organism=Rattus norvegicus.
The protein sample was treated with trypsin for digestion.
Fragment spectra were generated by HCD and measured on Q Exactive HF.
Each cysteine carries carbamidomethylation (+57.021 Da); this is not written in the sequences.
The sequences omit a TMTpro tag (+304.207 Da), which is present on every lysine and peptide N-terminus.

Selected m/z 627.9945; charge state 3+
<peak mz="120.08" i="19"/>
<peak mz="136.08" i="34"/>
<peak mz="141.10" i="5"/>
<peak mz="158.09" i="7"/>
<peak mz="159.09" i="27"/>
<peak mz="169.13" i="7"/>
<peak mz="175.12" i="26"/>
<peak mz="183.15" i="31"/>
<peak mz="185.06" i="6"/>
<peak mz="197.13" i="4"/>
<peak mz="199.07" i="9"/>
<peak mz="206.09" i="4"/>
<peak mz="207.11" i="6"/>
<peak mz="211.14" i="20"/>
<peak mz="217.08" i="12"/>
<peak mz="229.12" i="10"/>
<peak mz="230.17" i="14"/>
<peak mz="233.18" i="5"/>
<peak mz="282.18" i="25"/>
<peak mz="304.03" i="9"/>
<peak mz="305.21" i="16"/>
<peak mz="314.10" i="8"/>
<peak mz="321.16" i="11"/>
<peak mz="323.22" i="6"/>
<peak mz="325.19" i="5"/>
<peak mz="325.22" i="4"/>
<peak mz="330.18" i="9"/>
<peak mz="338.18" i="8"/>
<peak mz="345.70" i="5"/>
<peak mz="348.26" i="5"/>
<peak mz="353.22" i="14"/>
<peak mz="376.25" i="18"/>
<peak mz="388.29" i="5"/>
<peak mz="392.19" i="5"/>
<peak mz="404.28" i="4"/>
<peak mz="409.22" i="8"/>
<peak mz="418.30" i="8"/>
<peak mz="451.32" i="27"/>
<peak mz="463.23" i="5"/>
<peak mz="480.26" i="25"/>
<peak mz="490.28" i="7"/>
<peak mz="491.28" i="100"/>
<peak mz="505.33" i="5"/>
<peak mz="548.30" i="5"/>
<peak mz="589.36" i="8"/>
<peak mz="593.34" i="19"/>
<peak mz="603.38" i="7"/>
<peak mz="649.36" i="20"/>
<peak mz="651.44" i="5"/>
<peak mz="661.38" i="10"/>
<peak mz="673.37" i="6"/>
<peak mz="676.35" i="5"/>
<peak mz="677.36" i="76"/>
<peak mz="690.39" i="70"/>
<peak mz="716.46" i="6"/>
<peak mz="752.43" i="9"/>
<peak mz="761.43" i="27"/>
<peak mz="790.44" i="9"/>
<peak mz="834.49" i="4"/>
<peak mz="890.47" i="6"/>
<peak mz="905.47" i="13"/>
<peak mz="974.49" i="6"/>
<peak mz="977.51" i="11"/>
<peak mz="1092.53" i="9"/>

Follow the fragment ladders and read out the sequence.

For precursor m/z 627.9945 and charge 3+: neutral mass 1880.962 Da.

Beginning at water plus a proton (19.018), read the y ions from the C-terminus:
y1 175.12: +156.10 = R
y2 338.18: +163.06 = Y
y3 409.22: +71.04 = A
y4 480.26: +71.04 = A
y5 593.34: +113.08 = L/I
y6 690.39: +97.05 = P
y7 761.43: +71.04 = A
y8 890.47: +129.04 = E
y9 977.51: +87.04 = S
y10 1092.53: +115.02 = D
From the final y ion to the full peptide (MH+): 789.44 = a gap of unknown composition

b ladder, read from the N-terminal end, beginning with a proton (1.007):
b1 376.25: +375.24 = A with the terminal +304.21
b2 491.28: +115.03 = D
b3 677.36: +186.08 = W
b4 790.44: +113.08 = L/I
b5 905.47: +115.03 = D

Calculated mass 1880.959 Da; matched peptide ADWLDSEAPLAAYR. Caveat: nothing in these steps tells L from I.

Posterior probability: 99%
Ion assignments: y1 at 175.12; y2 at 338.18; y3 at 409.22; y4 at 480.26; y5 at 593.34; y6 at 690.39; y6^2 at 345.70; y7 at 761.43; y8 at 890.47; y9 at 977.51; y10 at 1092.53; b1 at 376.25; b2 at 491.28; b3 at 677.36; b4 at 790.44; b5 at 905.47; y1-NH3 at 158.09; y2-NH3 at 321.16; y3-NH3 at 392.19; y4-NH3 at 463.23; y6-NH3 at 673.37; b6-H2O at 974.49; a1 at 348.26; a3 at 649.36; internal PL-CO at 183.15; internal SE-H2O at 199.07; internal PL at 211.14; internal SE at 217.08; internal LD at 229.12; internal APL at 282.18; internal APLA at 353.22; Imm-Y at 136.08; Imm-W at 159.09; whole tag at 305.21